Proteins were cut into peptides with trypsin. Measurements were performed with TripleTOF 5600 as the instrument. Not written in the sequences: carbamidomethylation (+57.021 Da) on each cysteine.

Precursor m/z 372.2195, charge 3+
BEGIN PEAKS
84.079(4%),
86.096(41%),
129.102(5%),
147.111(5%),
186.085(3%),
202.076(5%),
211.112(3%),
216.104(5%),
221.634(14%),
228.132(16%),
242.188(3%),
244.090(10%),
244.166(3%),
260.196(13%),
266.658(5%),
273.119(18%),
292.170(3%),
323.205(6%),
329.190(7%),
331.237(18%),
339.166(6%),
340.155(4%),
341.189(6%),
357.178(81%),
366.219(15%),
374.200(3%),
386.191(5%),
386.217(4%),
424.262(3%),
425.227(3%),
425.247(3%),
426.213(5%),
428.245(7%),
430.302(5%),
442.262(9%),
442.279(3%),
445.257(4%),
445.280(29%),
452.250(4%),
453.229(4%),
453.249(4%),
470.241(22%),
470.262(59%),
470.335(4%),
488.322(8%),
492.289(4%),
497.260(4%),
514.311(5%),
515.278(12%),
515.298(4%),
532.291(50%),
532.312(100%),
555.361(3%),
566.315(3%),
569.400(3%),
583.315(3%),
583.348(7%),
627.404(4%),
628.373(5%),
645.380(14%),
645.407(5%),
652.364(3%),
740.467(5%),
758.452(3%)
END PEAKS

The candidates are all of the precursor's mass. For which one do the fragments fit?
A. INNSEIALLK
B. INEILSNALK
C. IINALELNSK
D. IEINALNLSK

Answer: B, INEILSNALK.

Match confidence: 99%
Fragment annotation: 86.096 = L/I immonium, 129.102 = y1-H2O, 147.111 = y1, 211.112 = b2-NH3, 228.132 = b2, 242.188 = y2-H2O, 260.196 = y2, 266.658 = y5²⁺, 273.119 = int. SNA, 323.205 = y6²⁺, 331.237 = y3, 339.166 = b3-H2O, 340.155 = b3-NH3, 357.178 = b3, 366.219 = p-H2O³⁺, 428.245 = y4-NH3, 445.280 = y4, 452.250 = b4-H2O, 453.229 = b4-NH3, 470.262 = b4, 492.289 = y9-H2O²⁺, 515.278 = y5-NH3, 532.312 = y5, 566.315 = b5-NH3, 583.348 = b5, 628.373 = y6-NH3, 645.380 = y6, 652.364 = b6-H2O, 740.467 = y7-H2O